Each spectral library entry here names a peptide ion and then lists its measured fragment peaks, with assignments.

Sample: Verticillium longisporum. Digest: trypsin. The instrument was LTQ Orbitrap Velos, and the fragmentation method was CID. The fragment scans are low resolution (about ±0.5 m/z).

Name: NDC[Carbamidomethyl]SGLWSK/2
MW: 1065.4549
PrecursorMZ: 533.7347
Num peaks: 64
202.11 9 a2
212.09 7 b2-H2O
216.14 7 y2-H2O
230.14 27 b2
234.22 27 y2
247.13 24
346.28 20
361.24 8
369.19 11
386.33 14
390.20 30 b3
409.90 10
417.29 8
419.46 27 y7 2+
420.43 60 y3
443.33 10
444.56 9
445.29 23
467.37 10
470.68 13
473.92 12
475.05 11
476.81 49 y8 2+
479.41 21
480.47 6
481.73 23
494.66 10
501.79 9
504.09 7
507.87 11
515.16 27
516.09 57
516.90 31
521.18 7
524.02 65
524.75 94 precursor-H2O 2+
525.36 46
563.37 13
571.39 9
590.40 37 y5
620.32 66
621.38 16
629.25 8 b6-H2O
630.23 17 b6-NH3
647.44 16 b6
658.47 8
677.41 65 y6
690.51 11
719.29 57
720.38 23
721.21 7
722.49 8
805.42 18 a7
806.55 11
815.28 15 b7-H2O
816.35 17 b7-NH3
818.51 46
819.50 26
822.44 8
833.27 19 b7
837.47 100 y7
902.49 8 b8-H2O
920.50 11 b8
962.41 26
Posterior probability: 0.99

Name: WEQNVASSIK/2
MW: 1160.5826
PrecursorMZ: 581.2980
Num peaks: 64
225.12 4
234.16 10
285.14 4
288.35 4
299.18 5
316.18 11 b2
333.99 4
347.15 15 y3
433.15 10
434.30 11 y4
482.40 4
484.43 4
488.15 15 y9 2+ or y5-NH3
488.93 7
494.56 5
505.39 19 y5
506.81 6
519.67 5
536.30 6
540.14 5 b4-H2O
542.23 5
548.32 5
549.46 7
550.83 75
551.57 28
552.94 5
554.27 4
557.25 5
558.34 9 b4
559.22 7
561.75 7
562.76 43
564.01 50
568.56 46
571.61 57
572.73 100 precursor-H2O 2+
640.21 5
656.88 5
657.55 4
675.42 5
676.38 4
690.65 4
711.57 4
718.35 20 y7
728.28 5 b6
746.73 7
747.60 6
760.53 4
769.58 10
813.44 7
817.67 5
829.50 4 y8-NH3
846.43 63 y8
875.75 8
876.56 18
877.61 5
925.32 6
926.57 17
927.61 4
974.93 7
975.64 21 y9
980.38 5
997.58 5 b9-H2O
1013.35 8
Posterior probability: 0.99

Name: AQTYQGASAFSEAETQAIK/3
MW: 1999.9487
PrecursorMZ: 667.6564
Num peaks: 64
260.16 4 y2
288.18 9
289.44 3
331.27 8 y3
430.92 3
459.42 6 y4
513.19 4
547.90 4
560.38 13 y5
562.56 3 y10 2+
574.40 3
592.28 5 b5
610.24 5
611.04 7
612.27 10 b12-H2O 2+
621.21 4
632.29 4
641.62 9 y12 2+
645.19 4
646.28 4
647.71 11
648.50 5
649.81 14
652.47 4
655.92 62
656.88 12
657.89 3
658.53 13
689.46 13 y6
705.81 4
712.53 4
720.37 12 b7
721.57 9
760.38 19 y7
762.78 6
769.51 3 y15 2+
772.06 9 b15 2+
807.42 4 b8
827.27 5
835.92 10 b16 2+
841.90 5
860.26 3
862.72 15
871.51 77 b17 2+
878.44 8 b9
889.48 7 y8
892.43 6
893.15 7
901.39 14 y17 2+
902.20 4
913.94 4
918.85 38 b18-H2O 2+
919.53 18
927.83 100 b18 2+
928.44 43
936.56 4
937.63 5
938.57 5
976.52 11 y9
1025.38 7
1026.45 4
1045.48 11
1046.57 5
1123.38 3
Posterior probability: 0.99

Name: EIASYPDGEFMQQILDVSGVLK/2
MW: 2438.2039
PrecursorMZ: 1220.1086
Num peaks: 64
475.24 5
503.39 5 y5
518.18 4
546.08 9
602.55 20 y6
717.49 16 y7
788.55 4
805.46 7 a8
830.40 17 y8
831.43 4 y8 M+1
929.95 5
938.73 100 y17 2+
943.60 22 y9
944.56 15 y9 M+1
968.78 4
1011.54 6
1020.37 43 y18 2+
1037.28 6
1054.83 8
1063.63 44 y19 2+
1071.63 8 y10
1076.26 7
1089.27 7
1090.16 5
1091.27 8
1099.10 15 y20 2+
1099.81 9
1109.17 5
1135.05 6
1175.83 20
1176.78 8
1183.71 5
1191.18 4
1193.49 6
1197.54 6
1199.68 10 y11
1202.51 16
1274.29 5
1330.74 17 y12
1331.64 6 y12 M+1
1349.93 6
1368.63 6 b12
1444.01 7
1477.81 23 y13
1478.67 10
1479.99 6
1517.92 5
1542.23 4
1591.60 15 b14-H2O
1592.59 7 b14-H2O M+1
1606.51 4
1610.80 5
1663.61 8
1664.77 12
1705.04 4
1722.54 8
1723.60 4
1875.29 12
1875.98 71 y17
1876.91 36 y17 M+1
1919.03 8 b17-H2O
1919.93 6
1936.83 6 b17
1937.69 8 b17 M+1
Posterior probability: 0.99

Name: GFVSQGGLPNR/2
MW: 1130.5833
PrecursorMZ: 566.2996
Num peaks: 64
175.18 3 y1
177.17 3 a2
205.13 4 b2
244.18 8
248.32 4
259.21 6
304.29 5 b3
355.40 3
372.34 8
373.40 3
386.25 100 y3
391.15 7 b4
413.14 6
450.03 5
458.67 13
459.41 12
460.29 4
461.76 3
462.43 8
464.29 13 y9 2+
472.62 14
499.55 10 y4
501.71 4
508.45 3
509.66 8
519.37 11 b5
523.99 4
531.34 3
534.33 4
538.46 4
542.36 5
544.80 3
548.33 17 a6
549.19 7
556.32 28 y5
557.20 54 precursor-H2O 2+
575.22 4
588.29 10
589.40 3
613.56 46 y6
633.37 5 b7
710.59 6
717.52 22
718.46 11
728.38 19 b8-H2O
729.38 11
740.11 5
741.42 19 y7
746.29 53 b8
758.48 6
788.40 8
828.46 40 y8
830.46 15
831.62 6
868.26 6
869.18 4
886.38 14
887.40 7
888.43 3
916.46 10
917.44 4
927.58 4 y9
943.39 7
957.42 4 b10
Posterior probability: 0.99

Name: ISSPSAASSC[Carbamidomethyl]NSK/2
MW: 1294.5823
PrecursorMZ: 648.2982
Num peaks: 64
243.32 1
254.14 1
270.05 6 b3-H2O
288.21 1
343.19 1
348.27 2
439.44 2
447.39 2
456.31 2 y9 2+
466.34 2
483.33 3
495.64 2
496.44 1
500.01 2
501.28 2
504.89 42 y10 2+
507.48 4
508.43 3
525.27 2 b6-H2O
530.36 6
531.07 2
539.36 100 y11-H2O 2+
540.27 2
541.34 1
543.28 4 b6
546.35 1
548.40 54 y11 2+
555.56 3
578.18 3 y5-NH3
591.91 5 y12 2+
595.43 11 y5
596.26 3
602.41 1
604.37 1
612.40 2
613.31 2
614.37 2
616.88 4
617.72 3
621.67 4
622.52 1
625.24 2
629.32 4
630.28 28
630.96 9
636.23 3
639.32 30 precursor-H2O 2+
640.36 1
665.18 2
682.37 19 y6
683.32 2
753.42 18 y7
770.50 1
771.37 1
780.51 1
824.21 6 y8
909.62 1
911.40 3 y9
990.15 1
998.50 2
1008.41 31 y10
1095.43 12 y11
1164.58 1
1182.42 2 y12
Posterior probability: 0.99